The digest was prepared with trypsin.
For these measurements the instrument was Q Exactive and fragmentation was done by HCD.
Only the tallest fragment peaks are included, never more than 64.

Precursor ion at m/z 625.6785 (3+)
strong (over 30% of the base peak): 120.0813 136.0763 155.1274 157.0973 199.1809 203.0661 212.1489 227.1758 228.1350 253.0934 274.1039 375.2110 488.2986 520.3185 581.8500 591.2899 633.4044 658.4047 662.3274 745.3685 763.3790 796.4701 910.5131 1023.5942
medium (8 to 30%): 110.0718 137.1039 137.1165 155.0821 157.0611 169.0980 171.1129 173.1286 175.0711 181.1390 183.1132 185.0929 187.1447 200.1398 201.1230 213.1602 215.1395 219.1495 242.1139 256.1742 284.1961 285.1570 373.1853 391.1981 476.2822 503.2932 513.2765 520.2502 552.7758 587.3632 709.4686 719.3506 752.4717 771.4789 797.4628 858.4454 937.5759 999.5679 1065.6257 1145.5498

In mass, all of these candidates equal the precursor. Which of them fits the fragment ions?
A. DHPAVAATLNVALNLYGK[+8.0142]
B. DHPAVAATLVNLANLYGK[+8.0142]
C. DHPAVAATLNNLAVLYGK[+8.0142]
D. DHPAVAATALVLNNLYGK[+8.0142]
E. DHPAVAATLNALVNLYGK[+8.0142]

Candidate C: DHPAVAATLNNLAVLYGK[+8.0142].

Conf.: firm, 99%
Fragment matches: immonium H 110.0718; immonium Y 136.0763; y1-H2O 137.1165; y1 155.1274; y2 212.1489; b2 253.0934; internal LAV 284.1961; b8-H2O²⁺ 373.1853; y3 375.2110; y4 488.2986; b5 520.2502; b11²⁺ 552.7758; y5 587.3632; b6 591.2899; y6 658.4047; b7 662.3274; b8-H2O 745.3685; b8 763.3790; y7 771.4789; b9-H2O 858.4454; y9 999.5679